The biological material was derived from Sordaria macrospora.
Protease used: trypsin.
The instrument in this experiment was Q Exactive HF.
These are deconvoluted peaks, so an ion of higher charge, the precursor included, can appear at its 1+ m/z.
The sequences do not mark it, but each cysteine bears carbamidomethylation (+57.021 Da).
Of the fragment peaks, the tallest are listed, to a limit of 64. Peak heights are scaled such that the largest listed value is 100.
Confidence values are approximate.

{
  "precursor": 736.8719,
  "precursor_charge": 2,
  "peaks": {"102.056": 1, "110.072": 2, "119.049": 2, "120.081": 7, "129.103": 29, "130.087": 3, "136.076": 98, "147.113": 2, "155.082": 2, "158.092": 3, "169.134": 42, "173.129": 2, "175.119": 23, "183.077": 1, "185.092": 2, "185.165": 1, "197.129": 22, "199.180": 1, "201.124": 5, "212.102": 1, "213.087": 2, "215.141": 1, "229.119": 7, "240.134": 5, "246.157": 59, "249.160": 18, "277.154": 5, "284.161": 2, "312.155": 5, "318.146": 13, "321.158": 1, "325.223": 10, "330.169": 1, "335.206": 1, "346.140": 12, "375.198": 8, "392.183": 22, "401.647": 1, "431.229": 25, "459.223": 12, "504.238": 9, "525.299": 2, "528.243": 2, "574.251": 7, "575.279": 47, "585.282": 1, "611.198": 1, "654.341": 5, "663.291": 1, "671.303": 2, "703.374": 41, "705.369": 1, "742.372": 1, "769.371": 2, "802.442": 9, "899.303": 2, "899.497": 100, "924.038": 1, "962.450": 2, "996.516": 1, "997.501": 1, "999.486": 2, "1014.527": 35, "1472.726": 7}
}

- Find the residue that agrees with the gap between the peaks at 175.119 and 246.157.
  The gap amounts to 71.038; the matching residue is alanine (A) at residue mass 71.037.

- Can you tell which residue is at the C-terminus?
  R, arginine.

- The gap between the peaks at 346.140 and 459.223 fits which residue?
  The residue mass of leucine or isoleucine (L/I) is 113.084, which matches the gap of 113.083.

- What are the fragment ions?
  175.119: y1, 246.157: y2, 375.198: y3, 504.238: y4, 575.279: y5, 703.374: y6, 802.442: y7, 899.497: y8, 1014.527: y9, 183.077: b2, 346.140: b3, 459.223: b4, 574.251: b5, 671.303: b6, 158.092: y1-NH3, 996.516: y9-H2O, 997.501: y9-NH3, 155.082: a2, 318.146: a3, 431.229: a4, 169.134: internal PV-CO, 185.092: internal DP-CO, 197.129: internal PV, 201.124: internal ID-CO, 213.087: internal DP, 229.119: internal ID, 249.160: internal YI-CO, 277.154: internal YI, 312.155: internal DPV, 325.223: internal PVK, 392.183: internal YID, 102.056: imm. E, 136.076: imm. Y

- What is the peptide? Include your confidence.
  [Gln->pyro-Glu]-QAYIDPVKAEEAR (prob. 0.99)

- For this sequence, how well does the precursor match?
  By calculation the m/z is 736.8726, which means an error of -1.0 ppm.

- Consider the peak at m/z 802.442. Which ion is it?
  The identity of the m/z 802.442 peak is y7: the last 7 residues (VKAEEAR), charge 1+.